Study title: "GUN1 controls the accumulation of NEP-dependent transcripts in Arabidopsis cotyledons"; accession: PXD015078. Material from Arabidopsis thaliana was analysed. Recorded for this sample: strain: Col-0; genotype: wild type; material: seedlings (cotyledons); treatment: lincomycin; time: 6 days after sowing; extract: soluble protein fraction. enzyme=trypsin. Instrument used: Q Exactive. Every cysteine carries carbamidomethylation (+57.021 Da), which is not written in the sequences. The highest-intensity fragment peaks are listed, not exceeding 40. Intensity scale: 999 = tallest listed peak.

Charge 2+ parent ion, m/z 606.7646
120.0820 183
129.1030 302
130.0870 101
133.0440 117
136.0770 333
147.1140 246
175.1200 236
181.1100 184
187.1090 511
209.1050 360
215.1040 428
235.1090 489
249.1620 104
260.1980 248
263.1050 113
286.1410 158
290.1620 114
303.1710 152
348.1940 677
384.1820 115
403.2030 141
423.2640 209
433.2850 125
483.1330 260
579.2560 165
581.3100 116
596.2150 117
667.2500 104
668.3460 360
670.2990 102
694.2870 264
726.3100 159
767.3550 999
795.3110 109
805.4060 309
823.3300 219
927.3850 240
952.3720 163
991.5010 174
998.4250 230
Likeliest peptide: DVACPYCTAR
Reliability: 0.99
Modifications: only the fixed ones; Elemental formula: C49H77N15O17S2; Precursor mass error: +6.9 ppm; Bond coverage: 5 of 9; Measured neutral mass: 1211.515 Da
Identified fragments:
y1+ 175.1200
y5+ 670.2990
y6+ 767.3550
y6++ 384.1820
y7+ 927.3850
y8+ 998.4250
b2+ 215.1040
b3+ 286.1410
a2+ 187.1090
immonium C(cam) 133.0440
immonium Y 136.0770